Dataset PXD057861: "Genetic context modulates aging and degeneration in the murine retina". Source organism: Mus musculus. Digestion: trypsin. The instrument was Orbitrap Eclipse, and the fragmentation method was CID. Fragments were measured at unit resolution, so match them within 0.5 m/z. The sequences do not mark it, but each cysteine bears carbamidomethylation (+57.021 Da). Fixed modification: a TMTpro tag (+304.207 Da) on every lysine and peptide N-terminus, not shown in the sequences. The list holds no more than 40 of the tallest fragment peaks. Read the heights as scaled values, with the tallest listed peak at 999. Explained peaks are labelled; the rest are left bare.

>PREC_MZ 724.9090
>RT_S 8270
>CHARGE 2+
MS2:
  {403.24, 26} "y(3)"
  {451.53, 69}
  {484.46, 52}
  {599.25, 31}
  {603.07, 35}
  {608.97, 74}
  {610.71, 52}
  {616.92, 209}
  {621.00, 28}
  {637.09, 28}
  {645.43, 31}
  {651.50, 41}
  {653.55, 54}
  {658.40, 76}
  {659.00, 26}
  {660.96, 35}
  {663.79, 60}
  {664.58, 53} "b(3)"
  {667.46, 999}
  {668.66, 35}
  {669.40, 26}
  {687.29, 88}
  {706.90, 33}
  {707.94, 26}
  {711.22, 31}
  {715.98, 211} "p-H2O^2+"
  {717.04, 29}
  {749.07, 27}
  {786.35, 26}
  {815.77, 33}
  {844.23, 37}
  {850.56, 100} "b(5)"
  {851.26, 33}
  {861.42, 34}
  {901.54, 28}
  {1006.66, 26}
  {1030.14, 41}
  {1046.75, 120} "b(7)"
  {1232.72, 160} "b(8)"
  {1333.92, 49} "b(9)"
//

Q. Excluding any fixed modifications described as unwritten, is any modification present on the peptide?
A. No, none to report.

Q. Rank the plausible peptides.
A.
#1 LFVGEPVWTP (prob. 0.99)

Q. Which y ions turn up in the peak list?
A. y3.